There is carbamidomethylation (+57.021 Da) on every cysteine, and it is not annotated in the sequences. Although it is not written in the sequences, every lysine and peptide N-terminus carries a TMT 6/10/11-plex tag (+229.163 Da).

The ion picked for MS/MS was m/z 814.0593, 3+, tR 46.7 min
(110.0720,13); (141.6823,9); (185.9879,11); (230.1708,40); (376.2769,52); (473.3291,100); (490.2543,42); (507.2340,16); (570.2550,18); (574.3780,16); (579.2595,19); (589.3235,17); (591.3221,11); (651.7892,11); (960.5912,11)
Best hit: MEVHDGDGSYCWSITPK, highly likely, 90%
Formula: C101[13C]8H164N24[15N]2O33S2
Calculated monoisotopic mass: 2439.1605 Da
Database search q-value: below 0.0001
Order not fixed by the main ion series: M1-E2, H4-D7, G8-S9, Y10-I14
Marked peaks: 110.0720 immonium H, 230.1708 whole tag, 376.2769 y(1), 473.3291 y(2), 490.2543 b(2), 507.2340 b(7)^2+, 570.2550 b(9)-H2O^2+, 574.3780 y(3), 579.2595 b(9)^2+, 589.3235 b(3), 651.7892 b(10)-H2O^2+

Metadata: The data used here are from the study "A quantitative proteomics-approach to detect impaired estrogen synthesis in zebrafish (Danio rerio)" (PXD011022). In terms of species, the sample is from Danio rerio. Zebrafish were exposed for 21 days to the aromatase inhibitor fadrozole at 0, 0.1, 1 and 10 µg/L in a fish short-term reproduction assay to link aromatase inhibition with reproductive effects. Liver and gonad proteomes of each sex were quantified by TMT-6plex, with the dose groups and replicates pooled into one multiplexed run per tissue. The digest was prepared with trypsin. Acquired on Q Exactive.